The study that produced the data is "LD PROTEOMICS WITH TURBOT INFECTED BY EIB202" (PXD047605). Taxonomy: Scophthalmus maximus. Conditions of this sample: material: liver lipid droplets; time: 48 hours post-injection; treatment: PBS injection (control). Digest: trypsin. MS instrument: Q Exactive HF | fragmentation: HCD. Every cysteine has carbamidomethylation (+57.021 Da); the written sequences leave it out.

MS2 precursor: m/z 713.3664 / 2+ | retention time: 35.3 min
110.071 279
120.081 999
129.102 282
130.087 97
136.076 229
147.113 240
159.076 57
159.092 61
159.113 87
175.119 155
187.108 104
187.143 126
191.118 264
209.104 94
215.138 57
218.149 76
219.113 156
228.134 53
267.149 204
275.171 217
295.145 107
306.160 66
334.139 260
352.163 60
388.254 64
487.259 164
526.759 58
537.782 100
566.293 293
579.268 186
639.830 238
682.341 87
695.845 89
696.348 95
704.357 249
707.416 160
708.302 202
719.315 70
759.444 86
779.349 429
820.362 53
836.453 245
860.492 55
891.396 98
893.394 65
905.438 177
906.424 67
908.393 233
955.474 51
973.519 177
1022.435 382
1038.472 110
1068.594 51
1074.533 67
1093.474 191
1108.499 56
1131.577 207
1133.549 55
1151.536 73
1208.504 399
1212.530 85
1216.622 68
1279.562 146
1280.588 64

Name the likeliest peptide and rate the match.
FFGTHETAFLGAK (prob. 99%)

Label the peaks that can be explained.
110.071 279 H immonium
120.081 999 F immonium
129.102 282 y1-H2O
130.087 97 y1-NH3
136.076 229 none
147.113 240 y1
159.076 57 internal GT
159.092 61 none
159.113 87 none
175.119 155 none
187.108 104 none
187.143 126 none
191.118 264 internal AF-CO
209.104 94 none
215.138 57 none
218.149 76 y2
219.113 156 internal AF
228.134 53 none
267.149 204 a2
275.171 217 y3
295.145 107 b2
306.160 66 none
334.139 260 none
352.163 60 b3
388.254 64 y4
487.259 164 y9^2+
526.759 58 none
537.782 100 y10^2+
566.293 293 y11^2+
579.268 186 none
639.830 238 y12^2+
682.341 87 none
695.845 89 none
696.348 95 none
704.357 249 p-H2O^2+
707.416 160 y7
708.302 202 none
719.315 70 b6
759.444 86 none
779.349 429 none
820.362 53 b7
836.453 245 y8
860.492 55 none
891.396 98 b8
893.394 65 none
905.438 177 none
906.424 67 none
908.393 233 none
955.474 51 none
973.519 177 y9
1022.435 382 none
1038.472 110 b9
1068.594 51 none
1074.533 67 none
1093.474 191 none
1108.499 56 none
1131.577 207 y11
1133.549 55 b10-H2O
1151.536 73 b10
1208.504 399 none
1212.530 85 none
1216.622 68 none
1279.562 146 none
1280.588 64 none

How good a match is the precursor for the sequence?
m/z calculated: 713.3617. Resulting error: +6.6 ppm.